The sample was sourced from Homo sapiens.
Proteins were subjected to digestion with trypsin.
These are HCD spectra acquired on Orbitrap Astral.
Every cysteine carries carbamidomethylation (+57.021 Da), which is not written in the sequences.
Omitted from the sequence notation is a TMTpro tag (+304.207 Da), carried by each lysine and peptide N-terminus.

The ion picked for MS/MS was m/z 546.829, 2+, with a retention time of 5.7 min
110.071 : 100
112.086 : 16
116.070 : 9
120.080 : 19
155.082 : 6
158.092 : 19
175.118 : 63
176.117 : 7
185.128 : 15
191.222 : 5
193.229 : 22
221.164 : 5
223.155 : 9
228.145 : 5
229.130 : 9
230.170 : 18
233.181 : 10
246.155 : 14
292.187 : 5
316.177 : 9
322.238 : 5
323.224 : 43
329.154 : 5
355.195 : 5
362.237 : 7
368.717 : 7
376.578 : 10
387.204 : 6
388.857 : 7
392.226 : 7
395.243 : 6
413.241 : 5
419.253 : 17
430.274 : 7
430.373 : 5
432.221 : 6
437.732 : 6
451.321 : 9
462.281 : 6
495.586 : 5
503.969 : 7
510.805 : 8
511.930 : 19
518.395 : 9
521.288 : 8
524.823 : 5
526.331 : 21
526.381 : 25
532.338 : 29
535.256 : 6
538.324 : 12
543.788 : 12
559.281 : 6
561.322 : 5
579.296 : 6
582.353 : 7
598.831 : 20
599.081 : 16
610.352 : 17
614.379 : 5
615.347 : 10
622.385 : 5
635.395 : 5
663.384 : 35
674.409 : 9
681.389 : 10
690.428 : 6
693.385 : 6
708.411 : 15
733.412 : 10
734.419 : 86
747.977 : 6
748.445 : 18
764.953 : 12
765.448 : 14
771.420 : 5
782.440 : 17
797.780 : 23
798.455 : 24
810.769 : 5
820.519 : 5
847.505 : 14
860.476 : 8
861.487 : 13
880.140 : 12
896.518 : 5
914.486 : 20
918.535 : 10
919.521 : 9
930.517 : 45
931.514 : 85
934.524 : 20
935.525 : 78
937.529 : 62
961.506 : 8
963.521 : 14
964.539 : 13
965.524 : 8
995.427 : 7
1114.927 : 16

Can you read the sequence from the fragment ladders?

Precursor m/z 546.829 at 2+ works out to 1091.643 Da neutral mass.

y series (read from the C-terminus; start 19.018, water plus a proton):
y1 175.118: +156.100 = R
y2 246.155: +71.037 = A
y4 430.274: +184.119 = a gap (could be A + L/I, in either order)
y5 561.322: +131.048 = M
y6 674.409: +113.087 = L/I
Difference between MH+ and the last y ion: 418.24 = N with the terminal +304.21

b series, N-terminal end first, starting from the mass of a proton (1.007):
b1 419.253: +418.246 = N with the terminal +304.21
b2 532.338: +113.085 = L/I
b3 663.384: +131.046 = M
b4 734.419: +71.035 = A
b5 847.505: +113.086 = L/I
b6 918.535: +71.030 = A
Difference between MH+ less water and the last b ion: 156.11 = R

This spectrum was matched to NLMALAR, which has a computed mass of 1091.645 Da. Telling L from I takes more than these masses.

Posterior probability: 0.98
Peaks accounted for: Imm-R-17 (112.086) | y1-17 (158.092) | y1 (175.118) | y2-18 (228.145) | y2-17 (229.130) | y2 (246.155) | internal MALA (387.204) | b1 (419.253) | y4 (430.274) | b2 (532.338) | precursor-17^2 (538.324) | y5 (561.322) | a3 (635.395) | b3 (663.384) | y6 (674.409) | b4 (734.419) | b5 (847.505) | b6 (918.535)